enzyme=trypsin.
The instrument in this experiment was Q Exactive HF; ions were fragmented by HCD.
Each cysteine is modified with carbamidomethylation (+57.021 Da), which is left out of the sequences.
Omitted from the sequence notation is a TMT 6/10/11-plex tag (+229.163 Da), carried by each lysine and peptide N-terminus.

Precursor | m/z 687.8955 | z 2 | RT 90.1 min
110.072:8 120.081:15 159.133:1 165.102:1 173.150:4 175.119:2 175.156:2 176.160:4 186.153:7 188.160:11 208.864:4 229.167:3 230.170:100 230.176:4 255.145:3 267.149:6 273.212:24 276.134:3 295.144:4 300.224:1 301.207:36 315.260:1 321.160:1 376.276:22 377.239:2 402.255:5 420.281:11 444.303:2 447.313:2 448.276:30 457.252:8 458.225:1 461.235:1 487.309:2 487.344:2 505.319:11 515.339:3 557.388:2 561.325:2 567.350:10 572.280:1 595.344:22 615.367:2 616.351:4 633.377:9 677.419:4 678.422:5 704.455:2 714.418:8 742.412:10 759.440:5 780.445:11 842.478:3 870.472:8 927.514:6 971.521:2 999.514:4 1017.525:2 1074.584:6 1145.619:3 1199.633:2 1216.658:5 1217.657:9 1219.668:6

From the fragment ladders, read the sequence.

The precursor ion at m/z 687.8955 carries charge 2+, so its neutral mass is 1373.776 Da.

y ladder, starting at 19.018 for water plus a proton, read from the C-terminus:
y1 376.276: +357.258 = K(+229.16)
y2 505.319: +129.043 = E
y3 633.377: +128.058 = Q
y4 780.445: +147.068 = F
y5 927.514: +147.069 = F
y6 1074.584: +147.070 = F
Step from the last y ion to MH+: 300.20 = A with the terminal +229.16

Series: b; read from: N-terminus; start: a proton (1.007):
b1 301.207: +300.200 = A with the terminal +229.16
b2 448.276: +147.069 = F
b3 595.344: +147.068 = F
b4 742.412: +147.068 = F
b5 870.472: +128.060 = Q
b6 999.514: +129.042 = E
Gap from the last b ion to MH+ - H2O: 357.26 = K(+229.16)

The matching sequence is AFFFQEK, which has a calculated mass of 1373.775 Da.

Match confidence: 99%
What each peak is: 120.081 [imm. F], 230.170 [whole tag], 267.149 [int(FF-28)], 273.212 [a_1], 276.134 [int(FQ)], 295.144 [int(FF)], 301.207 [b_1], 376.276 [y_1], 420.281 [a_2], 448.276 [b_2], 487.309 [y_2-18], 505.319 [y_2], 567.350 [a_3], 595.344 [b_3], 615.367 [y_3-18], 616.351 [y_3-17], 633.377 [y_3], 714.418 [a_4], 742.412 [b_4], 780.445 [y_4], 842.478 [a_5], 870.472 [b_5], 927.514 [y_5], 971.521 [a_6], 999.514 [b_6], 1074.584 [y_6]